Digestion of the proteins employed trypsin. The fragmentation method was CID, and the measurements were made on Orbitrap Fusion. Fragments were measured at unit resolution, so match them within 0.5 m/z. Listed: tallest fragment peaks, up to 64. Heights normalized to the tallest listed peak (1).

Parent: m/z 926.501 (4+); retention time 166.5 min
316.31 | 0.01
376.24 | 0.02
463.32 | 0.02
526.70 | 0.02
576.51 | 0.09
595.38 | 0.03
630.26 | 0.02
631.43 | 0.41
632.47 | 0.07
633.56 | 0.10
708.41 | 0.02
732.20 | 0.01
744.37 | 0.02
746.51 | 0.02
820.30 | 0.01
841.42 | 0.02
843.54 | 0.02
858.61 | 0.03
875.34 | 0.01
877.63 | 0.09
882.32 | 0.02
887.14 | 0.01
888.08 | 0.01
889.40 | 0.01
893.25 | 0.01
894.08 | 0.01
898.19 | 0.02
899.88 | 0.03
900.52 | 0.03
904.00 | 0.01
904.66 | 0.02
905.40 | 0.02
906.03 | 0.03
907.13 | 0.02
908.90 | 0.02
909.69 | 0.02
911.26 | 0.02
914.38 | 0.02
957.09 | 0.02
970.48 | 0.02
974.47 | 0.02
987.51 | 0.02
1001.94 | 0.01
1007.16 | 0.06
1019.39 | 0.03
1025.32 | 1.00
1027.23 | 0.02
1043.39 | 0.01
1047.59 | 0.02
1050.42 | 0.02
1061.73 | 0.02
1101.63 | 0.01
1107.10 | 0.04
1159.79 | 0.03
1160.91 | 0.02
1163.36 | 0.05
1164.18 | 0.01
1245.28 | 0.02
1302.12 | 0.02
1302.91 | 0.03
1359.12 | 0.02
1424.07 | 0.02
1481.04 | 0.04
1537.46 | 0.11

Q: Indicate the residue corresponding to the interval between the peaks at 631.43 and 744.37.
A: A difference of 112.94 is observed; it matches leucine or isoleucine (L/I), residue mass 113.08.

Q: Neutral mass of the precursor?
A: M = (m/z − 1.00728) × 4 = 3701.975 Da.

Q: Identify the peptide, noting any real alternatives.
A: {"[+229.1629]-RVYGSFLVNPESGYNVSLLYDLENLPASK[+229.1629]": "99%"}

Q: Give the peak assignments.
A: 631.43 = y4, 633.56 = b9^2, 576.51 = b8^2, 632.47 = y4 13C, 1163.36 = b19^2, 899.88 = b14^2, 858.61 = y6, 744.37 = y5

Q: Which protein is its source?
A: Actin-related protein 2/3 complex subunit 2 (ARPC2, O15144), residues 78 to 106.

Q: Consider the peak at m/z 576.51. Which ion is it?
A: The ion observed at m/z 576.51 is b8^2. It represents the first 8 residues (RVYGSFLV), charge 2+.

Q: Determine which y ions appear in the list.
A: y4, y5 and y6.